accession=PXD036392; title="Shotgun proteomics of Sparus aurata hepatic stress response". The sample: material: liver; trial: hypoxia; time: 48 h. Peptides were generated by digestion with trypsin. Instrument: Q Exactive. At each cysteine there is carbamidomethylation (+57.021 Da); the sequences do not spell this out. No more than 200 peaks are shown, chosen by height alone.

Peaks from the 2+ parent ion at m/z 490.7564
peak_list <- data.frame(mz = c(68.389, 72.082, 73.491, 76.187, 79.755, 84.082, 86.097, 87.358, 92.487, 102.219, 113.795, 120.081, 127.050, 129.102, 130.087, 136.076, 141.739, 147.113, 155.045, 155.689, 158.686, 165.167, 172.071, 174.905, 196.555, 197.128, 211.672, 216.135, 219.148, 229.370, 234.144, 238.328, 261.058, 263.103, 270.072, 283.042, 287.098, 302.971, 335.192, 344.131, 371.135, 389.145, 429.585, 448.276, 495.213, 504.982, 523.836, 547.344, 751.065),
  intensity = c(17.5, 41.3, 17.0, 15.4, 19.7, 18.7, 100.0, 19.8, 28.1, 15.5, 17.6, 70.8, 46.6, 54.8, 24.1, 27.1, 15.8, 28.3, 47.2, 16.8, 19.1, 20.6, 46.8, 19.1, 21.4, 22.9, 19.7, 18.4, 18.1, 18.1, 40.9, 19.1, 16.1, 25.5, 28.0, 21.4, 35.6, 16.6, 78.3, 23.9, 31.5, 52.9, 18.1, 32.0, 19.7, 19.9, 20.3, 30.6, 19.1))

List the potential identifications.
GNDFVITSK
Confidence in the match: 99%

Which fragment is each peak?
86.097 = immonium L/I, 335.192 = y3, 120.081 = immonium F, 129.102 = y1-18, 155.045 = b2-17, 172.071 = b2, 72.082 = immonium V, 234.144 = y2, 287.098 = b3, 448.276 = y4, 547.344 = y5, 147.113 = y1, 270.072 = b3-17, 263.103 = int(DF), 130.087 = y1-17, 84.082 = immonium K-17, 216.135 = y2-18